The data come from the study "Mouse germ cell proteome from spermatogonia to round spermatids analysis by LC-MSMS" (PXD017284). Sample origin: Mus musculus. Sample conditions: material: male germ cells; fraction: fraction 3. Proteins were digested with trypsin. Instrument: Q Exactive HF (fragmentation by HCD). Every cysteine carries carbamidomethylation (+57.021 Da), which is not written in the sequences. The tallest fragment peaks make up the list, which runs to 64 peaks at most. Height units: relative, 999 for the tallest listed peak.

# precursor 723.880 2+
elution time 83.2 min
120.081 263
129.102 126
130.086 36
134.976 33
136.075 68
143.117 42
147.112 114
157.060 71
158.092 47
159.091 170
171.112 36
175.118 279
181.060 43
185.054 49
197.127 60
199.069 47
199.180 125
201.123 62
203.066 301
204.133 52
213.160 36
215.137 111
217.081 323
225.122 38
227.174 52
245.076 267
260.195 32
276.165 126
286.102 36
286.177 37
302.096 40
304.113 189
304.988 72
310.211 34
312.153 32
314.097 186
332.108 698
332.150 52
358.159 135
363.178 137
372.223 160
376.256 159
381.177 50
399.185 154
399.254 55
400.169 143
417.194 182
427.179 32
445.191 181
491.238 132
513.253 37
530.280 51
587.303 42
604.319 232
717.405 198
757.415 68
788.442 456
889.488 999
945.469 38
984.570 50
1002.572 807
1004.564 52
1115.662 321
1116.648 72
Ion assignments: y1 +R (175.118); y3 +GM (363.178); y4 +Q (491.238); y5 +I (604.319); y6 +I (717.405); y7 +A (788.442); y8 +T (889.488); y9 +L (1002.572); y10 +I (1115.662); b2 +SN(+0.98) (203.066); b3 +E (332.108); b4 +I (445.191); y1-NH3 (158.092); y9-H2O (984.570); b2-H2O (185.054); b3-H2O (314.097); b4-H2O (427.179); a3 (304.113); a4 (417.194); internal LT-H2O (197.127); internal IL-CO (199.180); internal LT (215.137); internal N(+0.98)E-CO (217.081); internal IL (227.174); internal N(+0.98)E (245.076); internal LTA (286.177); internal N(+0.98)EI (358.159)
Match: SN(+0.98)EILTAIIQGMR (almost certain, 98%)
Modified residues: deamidation on N2 | Elemental formula: C61H107N17O21S | Calculated monoisotopic mass: 1445.7548 Da | Cleavages seen: 10 of 12 | Protein: Importin subunit beta-1 (Kpnb1, P70168) | Taxon: Mus musculus | Order taken from the database: S1-N2, G11-M12